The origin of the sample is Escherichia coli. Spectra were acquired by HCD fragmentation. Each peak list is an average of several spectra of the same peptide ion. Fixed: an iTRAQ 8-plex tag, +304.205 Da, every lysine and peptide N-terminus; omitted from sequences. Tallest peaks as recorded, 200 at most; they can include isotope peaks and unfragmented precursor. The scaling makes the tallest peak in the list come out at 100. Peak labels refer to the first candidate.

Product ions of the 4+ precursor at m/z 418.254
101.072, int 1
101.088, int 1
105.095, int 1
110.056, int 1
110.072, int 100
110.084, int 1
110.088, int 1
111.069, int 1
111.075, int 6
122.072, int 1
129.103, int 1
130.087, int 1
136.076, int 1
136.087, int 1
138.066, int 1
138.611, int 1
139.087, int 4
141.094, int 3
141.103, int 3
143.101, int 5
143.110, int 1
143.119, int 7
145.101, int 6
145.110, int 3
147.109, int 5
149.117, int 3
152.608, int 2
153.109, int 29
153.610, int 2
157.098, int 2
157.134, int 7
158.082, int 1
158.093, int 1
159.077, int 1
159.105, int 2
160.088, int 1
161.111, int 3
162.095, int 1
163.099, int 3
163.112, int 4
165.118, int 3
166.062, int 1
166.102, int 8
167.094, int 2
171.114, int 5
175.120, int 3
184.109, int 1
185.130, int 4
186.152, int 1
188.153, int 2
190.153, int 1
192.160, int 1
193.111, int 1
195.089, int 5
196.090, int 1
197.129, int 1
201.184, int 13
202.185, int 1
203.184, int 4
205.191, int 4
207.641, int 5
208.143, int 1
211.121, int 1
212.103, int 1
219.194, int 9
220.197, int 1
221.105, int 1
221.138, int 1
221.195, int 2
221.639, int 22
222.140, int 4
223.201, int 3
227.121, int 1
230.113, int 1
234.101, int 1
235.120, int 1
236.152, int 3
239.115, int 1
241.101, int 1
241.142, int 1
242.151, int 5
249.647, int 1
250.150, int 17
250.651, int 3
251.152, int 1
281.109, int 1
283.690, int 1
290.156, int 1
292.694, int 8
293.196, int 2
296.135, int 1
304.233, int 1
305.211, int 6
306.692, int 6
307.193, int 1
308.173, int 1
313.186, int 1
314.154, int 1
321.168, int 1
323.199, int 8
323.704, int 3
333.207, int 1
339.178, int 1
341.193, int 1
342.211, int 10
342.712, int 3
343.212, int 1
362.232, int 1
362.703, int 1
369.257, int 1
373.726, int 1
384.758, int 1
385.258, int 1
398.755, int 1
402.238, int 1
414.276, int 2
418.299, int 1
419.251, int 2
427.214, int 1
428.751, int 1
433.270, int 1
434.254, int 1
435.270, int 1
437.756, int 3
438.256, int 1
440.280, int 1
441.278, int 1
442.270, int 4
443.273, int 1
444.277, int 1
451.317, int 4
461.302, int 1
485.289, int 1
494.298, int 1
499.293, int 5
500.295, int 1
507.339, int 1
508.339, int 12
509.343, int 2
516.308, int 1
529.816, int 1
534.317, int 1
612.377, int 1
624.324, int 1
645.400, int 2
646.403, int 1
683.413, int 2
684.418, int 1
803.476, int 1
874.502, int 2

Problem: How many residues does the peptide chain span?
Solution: It contains 11 residues.

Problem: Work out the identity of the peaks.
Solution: 110.072 imm. H; 143.119 int(GI-CO); 157.134 int(IA-CO); 159.077 int(GT); 167.094 int(HG-CO); 171.114 int(GI); 185.130 int(IA); 195.089 int(HG); 196.090 int(HG) iso1; 211.121 int(TH-CO); 212.103 int(AGT-H2O); 221.105 int(TH-H2O); 221.639 b1 2+; 222.140 b1 2+ iso1; 230.113 int(AGT); 239.115 int(TH); 241.142 b2-H2O 2+; 242.151 int(GIA); 250.150 b2 2+; 250.651 b2 2+ iso1; 251.152 b2 2+ iso2; 296.135 int(GTH); 305.211 intact tag; 306.692 b3 2+; 307.193 b3 2+ iso1; 313.186 int(AIAG); 323.199 y3 2+; 323.704 y3 2+ iso1; 333.207 b4-H2O 2+; 342.211 b4 2+; 342.712 b4 2+ iso1; 343.212 b4 2+ iso2; 373.726 y4 2+; 398.755 b5 2+; 402.238 y5 2+; 414.276 a1; 428.751 y6-H2O 2+; 437.756 y6 2+; 438.256 y6 2+ iso1; 442.270 b1; 443.273 b1 iso1; 451.317 y1; 485.289 y7-H2O 2+; 494.298 y7 2+; 499.293 b2; 500.295 b2 iso1; 508.339 y2; 509.343 y2 iso1; 529.816 y8 2+; 612.377 b3; 645.400 y3; 646.403 y3 iso1; 683.413 b4; 684.418 b4 iso1; 874.502 y6

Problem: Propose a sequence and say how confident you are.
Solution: HGIAIAGTHGK
Match probability: 99%

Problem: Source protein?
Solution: UDP-N-acetylmuramate--L-alanine ligase (murC, P17952), residues 120 to 130.

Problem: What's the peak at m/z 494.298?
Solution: m/z 494.298 is y7 2+: the last 7 residues (IAGTHGK), charge 2+.

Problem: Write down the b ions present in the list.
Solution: b1, b2, b3, b4 and b5.